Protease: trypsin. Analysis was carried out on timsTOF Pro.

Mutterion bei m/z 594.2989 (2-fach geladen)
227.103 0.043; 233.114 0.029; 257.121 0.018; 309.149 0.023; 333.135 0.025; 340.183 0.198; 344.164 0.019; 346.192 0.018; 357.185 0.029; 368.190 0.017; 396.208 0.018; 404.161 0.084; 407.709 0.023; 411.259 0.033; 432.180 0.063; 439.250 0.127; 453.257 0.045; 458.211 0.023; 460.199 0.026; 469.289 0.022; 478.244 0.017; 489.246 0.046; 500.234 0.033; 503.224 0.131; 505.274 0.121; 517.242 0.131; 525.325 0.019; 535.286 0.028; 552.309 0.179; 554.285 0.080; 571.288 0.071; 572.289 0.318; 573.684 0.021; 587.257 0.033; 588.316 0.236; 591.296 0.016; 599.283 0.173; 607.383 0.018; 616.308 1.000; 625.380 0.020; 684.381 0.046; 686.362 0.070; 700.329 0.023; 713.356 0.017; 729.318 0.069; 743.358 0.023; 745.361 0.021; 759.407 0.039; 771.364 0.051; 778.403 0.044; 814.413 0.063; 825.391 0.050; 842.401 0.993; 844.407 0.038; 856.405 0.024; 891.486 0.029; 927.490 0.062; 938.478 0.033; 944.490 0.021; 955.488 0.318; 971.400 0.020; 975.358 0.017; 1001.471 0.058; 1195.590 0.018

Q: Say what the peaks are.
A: y2 +VD 233.114, y3 +L 346.192, y5 +PE 572.289, b5 503.224, b6 +L 616.308, b7 +P 713.356, b8 +E 842.401, b9 +L 955.488, y5-H2O 554.285, b4-CH4SO 368.190, b6-CH4SO 552.309, b6-NH3 599.283, b8-CH4SO 778.403, b9-CH4SO 891.486, a6 588.316, a9 927.490, internal-PE 227.103, internal-GQA 257.121, internal-LPE 340.183, internal-PELV 439.250

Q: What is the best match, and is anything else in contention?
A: VM(ox)GQALPELVD
Confidence: almost certain